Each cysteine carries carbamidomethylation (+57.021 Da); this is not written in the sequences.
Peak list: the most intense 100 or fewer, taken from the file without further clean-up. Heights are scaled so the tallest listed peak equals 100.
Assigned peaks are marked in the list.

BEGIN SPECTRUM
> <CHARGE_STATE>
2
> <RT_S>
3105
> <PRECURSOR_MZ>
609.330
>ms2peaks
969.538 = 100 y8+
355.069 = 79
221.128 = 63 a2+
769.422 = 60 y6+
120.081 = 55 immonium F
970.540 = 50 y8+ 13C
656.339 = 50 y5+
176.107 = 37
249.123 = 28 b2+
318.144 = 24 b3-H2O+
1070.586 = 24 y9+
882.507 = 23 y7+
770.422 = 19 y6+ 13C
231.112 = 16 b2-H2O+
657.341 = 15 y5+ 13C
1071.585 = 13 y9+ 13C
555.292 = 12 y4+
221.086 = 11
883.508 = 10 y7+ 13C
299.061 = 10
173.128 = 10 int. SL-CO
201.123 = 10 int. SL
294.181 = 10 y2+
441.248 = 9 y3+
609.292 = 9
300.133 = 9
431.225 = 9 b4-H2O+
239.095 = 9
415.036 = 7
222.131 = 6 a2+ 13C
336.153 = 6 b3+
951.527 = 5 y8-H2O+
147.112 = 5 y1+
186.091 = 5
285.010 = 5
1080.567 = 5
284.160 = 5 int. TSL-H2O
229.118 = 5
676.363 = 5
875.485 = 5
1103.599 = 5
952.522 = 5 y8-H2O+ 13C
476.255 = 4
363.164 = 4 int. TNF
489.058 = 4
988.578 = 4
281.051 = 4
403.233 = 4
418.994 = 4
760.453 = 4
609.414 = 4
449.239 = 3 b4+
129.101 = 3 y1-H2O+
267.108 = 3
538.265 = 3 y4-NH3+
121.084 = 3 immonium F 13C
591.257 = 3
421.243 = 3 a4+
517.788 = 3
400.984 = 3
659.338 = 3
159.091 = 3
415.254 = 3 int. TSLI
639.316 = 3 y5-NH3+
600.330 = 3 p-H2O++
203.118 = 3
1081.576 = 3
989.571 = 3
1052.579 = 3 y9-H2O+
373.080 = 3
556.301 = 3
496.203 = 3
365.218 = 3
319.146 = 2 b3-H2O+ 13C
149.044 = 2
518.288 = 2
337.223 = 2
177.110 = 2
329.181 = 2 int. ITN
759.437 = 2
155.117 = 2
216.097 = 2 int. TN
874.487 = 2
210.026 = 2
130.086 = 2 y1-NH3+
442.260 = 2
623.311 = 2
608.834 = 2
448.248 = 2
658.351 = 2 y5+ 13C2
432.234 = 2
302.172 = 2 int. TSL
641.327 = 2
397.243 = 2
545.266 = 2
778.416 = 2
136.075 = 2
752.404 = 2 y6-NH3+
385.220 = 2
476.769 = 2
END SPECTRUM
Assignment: FTSLITNFFK, very strong, 99%
Modifications: none
Calculated mass: 1216.6492 Da
Cleavages seen: 9 of 9
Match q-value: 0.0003
Order not fixed by the main ion series: none

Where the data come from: Peptides were generated by digestion with trypsin. Run on LTQ Orbitrap Elite, fragmented with HCD.